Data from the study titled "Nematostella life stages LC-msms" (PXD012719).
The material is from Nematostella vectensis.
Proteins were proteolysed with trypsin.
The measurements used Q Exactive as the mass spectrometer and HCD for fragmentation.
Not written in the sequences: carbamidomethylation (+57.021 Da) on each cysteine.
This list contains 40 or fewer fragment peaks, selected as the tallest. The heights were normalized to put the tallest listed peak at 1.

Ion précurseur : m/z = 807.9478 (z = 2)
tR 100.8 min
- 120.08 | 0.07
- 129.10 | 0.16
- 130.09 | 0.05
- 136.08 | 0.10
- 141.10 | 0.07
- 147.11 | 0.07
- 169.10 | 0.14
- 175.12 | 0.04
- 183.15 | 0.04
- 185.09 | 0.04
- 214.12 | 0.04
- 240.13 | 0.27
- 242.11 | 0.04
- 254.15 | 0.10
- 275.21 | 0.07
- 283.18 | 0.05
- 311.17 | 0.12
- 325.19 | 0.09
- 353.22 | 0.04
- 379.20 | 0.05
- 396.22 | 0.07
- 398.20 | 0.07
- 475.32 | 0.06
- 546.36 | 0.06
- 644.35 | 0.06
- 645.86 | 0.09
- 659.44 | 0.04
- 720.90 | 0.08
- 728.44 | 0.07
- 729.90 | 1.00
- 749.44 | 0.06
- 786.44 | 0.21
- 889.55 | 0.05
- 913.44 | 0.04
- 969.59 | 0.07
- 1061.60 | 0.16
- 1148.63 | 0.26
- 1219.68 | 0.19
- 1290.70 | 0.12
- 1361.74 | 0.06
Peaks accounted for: {"729.90": "y15²⁺", "240.13": "int(PAA)", "1148.63": "y11", "1219.68": "y12", "129.10": "a1", "1061.60": "y10", "169.10": "int(PA)", "311.17": "int(PAAA)", "1290.70": "y13", "254.15": "b2", "645.86": "y13²⁺", "325.19": "b3", "720.90": "y15-H2O²⁺", "275.21": "y2", "147.11": "y1", "141.10": "int(PA-CO)", "396.22": "b4", "398.20": "int(PAAAS)", "1361.74": "y14", "546.36": "y5", "475.32": "y4", "130.09": "y1-NH3", "889.55": "y8", "214.12": "int(AAA)", "659.44": "y6"}
Peptide: [Carbamyl]-LPAAASGDMVLATVKK, high
Mods: carbamylation on the N-terminus | Chemical formula: C70H123N19O22S | Error: -0.0 ppm | Bonds covered: 12 of 15 | Organism: Nematostella vectensis | Order not shown by the fragments: G7-D8, M9-V10, T13-V14